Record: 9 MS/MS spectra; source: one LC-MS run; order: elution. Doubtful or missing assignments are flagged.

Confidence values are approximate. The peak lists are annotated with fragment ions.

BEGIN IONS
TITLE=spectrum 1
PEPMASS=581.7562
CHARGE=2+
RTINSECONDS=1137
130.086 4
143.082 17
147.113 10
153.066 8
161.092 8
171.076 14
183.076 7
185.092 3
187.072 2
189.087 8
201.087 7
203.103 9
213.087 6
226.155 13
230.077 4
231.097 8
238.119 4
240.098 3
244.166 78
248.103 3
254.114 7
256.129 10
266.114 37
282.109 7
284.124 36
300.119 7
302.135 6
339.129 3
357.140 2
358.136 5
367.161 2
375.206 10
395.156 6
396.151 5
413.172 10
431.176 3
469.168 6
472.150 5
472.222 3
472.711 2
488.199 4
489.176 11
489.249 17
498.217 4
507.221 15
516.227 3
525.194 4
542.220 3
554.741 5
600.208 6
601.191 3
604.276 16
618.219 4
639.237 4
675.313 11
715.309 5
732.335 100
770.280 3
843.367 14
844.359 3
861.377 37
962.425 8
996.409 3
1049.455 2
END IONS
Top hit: no peptide assigned

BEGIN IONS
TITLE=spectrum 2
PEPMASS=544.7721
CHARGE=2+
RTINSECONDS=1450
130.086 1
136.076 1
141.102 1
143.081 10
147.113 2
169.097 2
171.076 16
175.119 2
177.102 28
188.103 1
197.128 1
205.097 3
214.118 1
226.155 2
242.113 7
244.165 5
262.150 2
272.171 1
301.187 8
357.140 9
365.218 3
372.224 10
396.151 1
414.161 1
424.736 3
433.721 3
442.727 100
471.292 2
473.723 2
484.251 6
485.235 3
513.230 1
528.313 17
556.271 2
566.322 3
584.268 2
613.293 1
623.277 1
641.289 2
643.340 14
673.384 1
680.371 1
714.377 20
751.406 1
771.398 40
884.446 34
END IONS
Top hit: no peptide assigned

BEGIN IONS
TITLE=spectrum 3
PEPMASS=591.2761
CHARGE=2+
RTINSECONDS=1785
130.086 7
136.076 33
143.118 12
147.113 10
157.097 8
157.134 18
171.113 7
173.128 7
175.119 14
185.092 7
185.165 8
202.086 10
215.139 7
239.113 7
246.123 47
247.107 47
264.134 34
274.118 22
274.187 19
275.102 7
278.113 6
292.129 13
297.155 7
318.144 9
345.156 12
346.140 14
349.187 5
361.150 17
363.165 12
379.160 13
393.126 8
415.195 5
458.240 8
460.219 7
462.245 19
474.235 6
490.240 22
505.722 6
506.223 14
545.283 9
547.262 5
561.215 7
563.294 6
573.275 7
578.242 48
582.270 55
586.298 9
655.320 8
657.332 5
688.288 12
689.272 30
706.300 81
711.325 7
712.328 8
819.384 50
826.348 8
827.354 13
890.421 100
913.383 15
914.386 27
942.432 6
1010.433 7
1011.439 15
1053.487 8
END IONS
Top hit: unassigned

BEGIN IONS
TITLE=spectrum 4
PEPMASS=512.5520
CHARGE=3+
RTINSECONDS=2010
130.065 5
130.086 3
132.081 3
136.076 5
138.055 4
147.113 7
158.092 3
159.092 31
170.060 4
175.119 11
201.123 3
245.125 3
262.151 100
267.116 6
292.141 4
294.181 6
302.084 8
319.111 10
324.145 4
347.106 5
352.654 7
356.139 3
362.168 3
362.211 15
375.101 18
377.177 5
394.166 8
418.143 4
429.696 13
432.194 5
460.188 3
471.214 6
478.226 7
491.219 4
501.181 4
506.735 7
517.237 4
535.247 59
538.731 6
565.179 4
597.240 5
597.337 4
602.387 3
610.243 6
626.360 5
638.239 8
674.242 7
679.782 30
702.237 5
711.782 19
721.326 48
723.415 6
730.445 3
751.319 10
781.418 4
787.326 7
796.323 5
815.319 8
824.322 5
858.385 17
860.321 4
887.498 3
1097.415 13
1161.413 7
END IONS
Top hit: no confident match

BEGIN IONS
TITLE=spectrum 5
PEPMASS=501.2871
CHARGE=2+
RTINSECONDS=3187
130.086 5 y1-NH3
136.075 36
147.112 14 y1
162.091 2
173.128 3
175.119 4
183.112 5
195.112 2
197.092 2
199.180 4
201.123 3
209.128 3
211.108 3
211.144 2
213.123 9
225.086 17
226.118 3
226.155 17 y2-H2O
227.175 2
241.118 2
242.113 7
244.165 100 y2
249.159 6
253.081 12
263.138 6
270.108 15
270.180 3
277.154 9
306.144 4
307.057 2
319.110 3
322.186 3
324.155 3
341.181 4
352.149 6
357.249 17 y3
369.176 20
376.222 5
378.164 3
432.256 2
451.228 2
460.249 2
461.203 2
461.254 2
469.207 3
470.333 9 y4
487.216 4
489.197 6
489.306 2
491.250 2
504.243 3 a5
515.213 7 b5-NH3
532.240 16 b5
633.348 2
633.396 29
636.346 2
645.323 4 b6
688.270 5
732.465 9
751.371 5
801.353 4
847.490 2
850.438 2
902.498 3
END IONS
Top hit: QSTSQLIPK
Confidence: 0.30

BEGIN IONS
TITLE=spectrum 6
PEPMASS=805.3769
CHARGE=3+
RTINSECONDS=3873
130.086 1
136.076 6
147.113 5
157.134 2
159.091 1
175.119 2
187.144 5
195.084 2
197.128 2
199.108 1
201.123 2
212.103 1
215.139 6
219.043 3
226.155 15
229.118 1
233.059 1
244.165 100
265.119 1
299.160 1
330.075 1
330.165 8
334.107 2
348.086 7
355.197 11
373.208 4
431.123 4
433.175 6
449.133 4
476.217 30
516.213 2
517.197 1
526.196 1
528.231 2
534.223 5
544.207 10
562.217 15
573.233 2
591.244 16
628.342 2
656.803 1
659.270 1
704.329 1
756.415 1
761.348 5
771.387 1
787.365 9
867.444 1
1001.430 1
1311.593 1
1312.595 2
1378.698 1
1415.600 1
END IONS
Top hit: unknown

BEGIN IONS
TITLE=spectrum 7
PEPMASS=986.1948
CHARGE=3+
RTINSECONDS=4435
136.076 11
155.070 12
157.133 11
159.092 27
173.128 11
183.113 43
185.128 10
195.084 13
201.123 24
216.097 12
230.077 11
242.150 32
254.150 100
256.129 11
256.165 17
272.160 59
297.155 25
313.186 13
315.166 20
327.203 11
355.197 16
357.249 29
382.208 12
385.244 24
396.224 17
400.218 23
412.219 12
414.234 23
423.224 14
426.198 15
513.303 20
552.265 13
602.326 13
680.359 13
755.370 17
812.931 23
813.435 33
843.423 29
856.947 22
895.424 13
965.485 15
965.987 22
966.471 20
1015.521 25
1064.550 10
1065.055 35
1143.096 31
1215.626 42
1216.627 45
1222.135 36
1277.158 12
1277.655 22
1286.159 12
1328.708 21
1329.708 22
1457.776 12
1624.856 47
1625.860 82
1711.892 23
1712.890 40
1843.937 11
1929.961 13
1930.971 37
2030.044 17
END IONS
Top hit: no reliable match

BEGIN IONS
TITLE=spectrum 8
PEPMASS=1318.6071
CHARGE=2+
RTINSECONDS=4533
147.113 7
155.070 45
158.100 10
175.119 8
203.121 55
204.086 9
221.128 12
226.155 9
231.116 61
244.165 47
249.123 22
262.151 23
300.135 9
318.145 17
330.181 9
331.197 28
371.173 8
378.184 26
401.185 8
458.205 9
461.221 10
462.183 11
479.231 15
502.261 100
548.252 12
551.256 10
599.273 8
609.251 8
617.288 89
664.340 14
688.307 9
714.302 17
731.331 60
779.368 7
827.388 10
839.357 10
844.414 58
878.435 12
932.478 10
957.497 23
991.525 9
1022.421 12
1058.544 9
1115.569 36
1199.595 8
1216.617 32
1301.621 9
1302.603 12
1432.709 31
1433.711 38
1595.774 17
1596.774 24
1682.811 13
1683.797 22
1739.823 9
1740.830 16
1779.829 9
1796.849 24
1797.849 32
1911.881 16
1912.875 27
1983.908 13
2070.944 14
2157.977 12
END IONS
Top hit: none found

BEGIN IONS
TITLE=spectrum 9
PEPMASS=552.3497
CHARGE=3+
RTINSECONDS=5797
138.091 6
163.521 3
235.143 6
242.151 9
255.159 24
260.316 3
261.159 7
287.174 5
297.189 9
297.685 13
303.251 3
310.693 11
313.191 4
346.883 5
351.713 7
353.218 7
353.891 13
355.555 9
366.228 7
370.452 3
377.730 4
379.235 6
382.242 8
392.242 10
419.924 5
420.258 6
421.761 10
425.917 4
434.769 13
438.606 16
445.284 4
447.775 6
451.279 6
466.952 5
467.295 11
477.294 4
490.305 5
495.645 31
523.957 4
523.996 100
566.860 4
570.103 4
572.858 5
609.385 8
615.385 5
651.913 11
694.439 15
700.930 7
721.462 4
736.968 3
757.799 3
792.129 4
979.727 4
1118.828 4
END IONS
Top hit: none found

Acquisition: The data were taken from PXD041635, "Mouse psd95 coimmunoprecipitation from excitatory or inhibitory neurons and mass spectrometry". The material is from Mus musculus. The study identifies PSD95-associated proteins in excitatory versus inhibitory neurons of mouse brain. A Cre-dependent PSD95-GFP knock-in was expressed in CaMKII-positive excitatory or vGAT-positive inhibitory neurons, and PSD95 complexes were pulled down with a GFP nanobody for proteomic analysis. Recorded for this sample: genotype: PSD95-GFP knock-in, Cre in vGAT inhibitory neurons; neuron type: inhibitory; extract: GFP nanobody pull-down of PSD95 complexes. Peptides were produced with trypsin as the protease. Acquired on LTQ with HCD.